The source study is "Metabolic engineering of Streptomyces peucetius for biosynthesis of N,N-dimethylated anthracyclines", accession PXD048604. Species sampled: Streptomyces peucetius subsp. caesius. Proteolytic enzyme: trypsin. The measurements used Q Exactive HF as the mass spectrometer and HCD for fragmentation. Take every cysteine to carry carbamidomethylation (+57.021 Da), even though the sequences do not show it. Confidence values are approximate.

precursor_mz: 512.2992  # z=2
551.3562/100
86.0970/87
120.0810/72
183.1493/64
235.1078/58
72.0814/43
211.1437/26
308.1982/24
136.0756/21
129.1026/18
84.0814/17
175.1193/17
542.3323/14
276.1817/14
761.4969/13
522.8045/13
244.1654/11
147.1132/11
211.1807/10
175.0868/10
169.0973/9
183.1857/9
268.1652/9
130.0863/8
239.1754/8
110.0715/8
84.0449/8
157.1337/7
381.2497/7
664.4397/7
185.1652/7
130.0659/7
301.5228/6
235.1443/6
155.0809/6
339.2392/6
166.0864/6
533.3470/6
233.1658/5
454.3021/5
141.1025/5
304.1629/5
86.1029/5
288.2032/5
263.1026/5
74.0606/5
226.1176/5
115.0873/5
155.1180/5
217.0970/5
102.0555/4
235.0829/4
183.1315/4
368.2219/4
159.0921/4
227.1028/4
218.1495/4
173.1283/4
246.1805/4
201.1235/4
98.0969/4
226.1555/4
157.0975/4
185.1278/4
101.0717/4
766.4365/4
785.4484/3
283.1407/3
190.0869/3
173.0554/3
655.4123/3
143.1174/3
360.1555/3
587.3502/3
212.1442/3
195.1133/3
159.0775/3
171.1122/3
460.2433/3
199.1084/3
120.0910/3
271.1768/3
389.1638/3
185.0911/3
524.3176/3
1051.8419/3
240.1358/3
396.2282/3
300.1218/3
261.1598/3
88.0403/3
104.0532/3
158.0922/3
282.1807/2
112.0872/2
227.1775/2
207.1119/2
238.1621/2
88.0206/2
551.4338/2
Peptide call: DFPLPPLPK
How sure: 99%
Modifications: none; Formula: C51H78N10O12; Error: +3.7 ppm; Share of listed intensity explained: 57%; Backbone bonds with an ion: 6 of 8; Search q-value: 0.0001; Source protein: Molybdopterin-dependent oxidoreductase (OGH68_13400, A0ABY6IHM3); Position in protein: 417-425; Organism: Streptomyces peucetius; Measured neutral mass: 1022.584 Da; Order taken from the database: D1-F2, P6-L7
Peak identities: 551.3562 [y5+] | 86.0970 [imm(L/I)] | 120.0810 [imm(F)] | 183.1493 [internal-PL-CO] | 235.1078 [a2+] | 211.1437 [internal-PL] | 308.1982 [internal-PLP] | 129.1026 [y1-H2O+] | 84.0814 [imm(K-NH3)] | 276.1817 [y5++] | 761.4969 [y7+] | 244.1654 [y2+] | 147.1132 [y1+] | 130.0863 [y1-NH3+] | 381.2497 [y7++] | 664.4397 [y6+] | 339.2392 [y3-H2O+] | 454.3021 [y4+] | 263.1026 [b2+] | 226.1555 [y2-H2O+] | 360.1555 [b3+] | 195.1133 [internal-PP] | 88.0403 [a1+]